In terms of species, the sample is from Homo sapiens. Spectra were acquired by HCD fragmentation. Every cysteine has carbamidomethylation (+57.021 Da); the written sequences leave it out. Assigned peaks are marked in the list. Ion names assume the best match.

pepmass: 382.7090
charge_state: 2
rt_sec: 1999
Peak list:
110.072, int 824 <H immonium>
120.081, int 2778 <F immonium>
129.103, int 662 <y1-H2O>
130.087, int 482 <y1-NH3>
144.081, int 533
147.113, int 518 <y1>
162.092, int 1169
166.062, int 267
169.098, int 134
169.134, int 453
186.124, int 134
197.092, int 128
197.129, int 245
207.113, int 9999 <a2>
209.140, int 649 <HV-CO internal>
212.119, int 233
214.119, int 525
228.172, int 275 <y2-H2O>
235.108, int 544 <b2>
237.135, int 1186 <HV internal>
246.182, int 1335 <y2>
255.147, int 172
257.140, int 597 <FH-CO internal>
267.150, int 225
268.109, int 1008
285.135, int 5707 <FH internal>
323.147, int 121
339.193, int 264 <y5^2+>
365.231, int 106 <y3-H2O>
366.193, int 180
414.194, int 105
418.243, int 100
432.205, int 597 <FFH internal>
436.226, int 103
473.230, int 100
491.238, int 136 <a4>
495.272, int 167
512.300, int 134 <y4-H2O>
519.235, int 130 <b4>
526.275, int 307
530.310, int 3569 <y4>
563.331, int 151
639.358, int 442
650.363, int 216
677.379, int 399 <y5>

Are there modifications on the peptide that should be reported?
None.

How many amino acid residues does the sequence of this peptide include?
The peptide has 6 residues.

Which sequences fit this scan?
SFFHVK
Est. probability: 85%
Alternatives: none of these (prob. 15%)

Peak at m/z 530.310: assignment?
Peak m/z 530.310 -> y4: the last 4 residues (FHVK), charge 1+.

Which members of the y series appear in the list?
y1, y2, y4 and y5.

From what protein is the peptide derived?
AP-2 complex subunit mu (AP2M1, Q96CW1), residues 54 to 59.